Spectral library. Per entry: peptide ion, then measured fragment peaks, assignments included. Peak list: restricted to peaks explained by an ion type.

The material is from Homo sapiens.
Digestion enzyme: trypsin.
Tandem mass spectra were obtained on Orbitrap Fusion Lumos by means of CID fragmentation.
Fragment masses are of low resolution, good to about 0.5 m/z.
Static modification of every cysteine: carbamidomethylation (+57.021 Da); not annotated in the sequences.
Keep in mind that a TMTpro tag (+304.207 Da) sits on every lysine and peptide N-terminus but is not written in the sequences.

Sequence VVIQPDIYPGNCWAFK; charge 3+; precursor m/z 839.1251
451.42 24 y1+
535.39 13 b7++
598.48 18 y2+
616.90 15 b8++
642.53 100 y8++
669.37 9 y3+
724.35 15 y9++
744.59 39 b4+
751.00 5 b11++
886.55 7 y12++
956.67 5 b6+
959.59 6 b14++
1015.62 7 y5+
1033.47 8 b15++
1069.78 26 b7+
1070.75 10 b7+ iso1
1129.76 7 y6+
1232.85 54 b8+
1233.81 30 b8+ iso1
1283.74 32 y8+
1284.70 16 y8+ iso1
Match confidence: 0.99

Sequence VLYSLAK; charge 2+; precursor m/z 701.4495
404.37 20 b1+
451.36 63 y1+
517.45 25 b2+
522.42 20 y2+
680.43 100 b3+
692.53 67 prec-H2O++
722.56 24 y4+
885.64 25 y5+
951.61 19 b6+
998.70 33 y6+
Match confidence: 0.98

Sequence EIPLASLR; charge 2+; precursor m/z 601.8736
406.31 12 a1+
434.27 69 b1+
547.40 100 b2+
592.92 55 prec-H2O++
639.43 13 y6-NH3+
656.49 80 y6+
757.57 28 b4+
769.64 92 y7+
828.51 56 b5+
897.58 38 b6-H2O+
915.62 32 b6+
1010.68 26 b7-H2O+
1028.66 42 b7+
Match confidence: 0.99

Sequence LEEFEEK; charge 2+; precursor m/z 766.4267
451.38 100 y1+
547.31 41 b2+
580.44 40 y2+
676.41 53 b3+
757.39 66 prec-H2O++
856.57 45 y4+
952.51 42 b5+
985.55 40 y5+
1081.50 41 b6+
1114.61 52 y6+
Match confidence: 0.99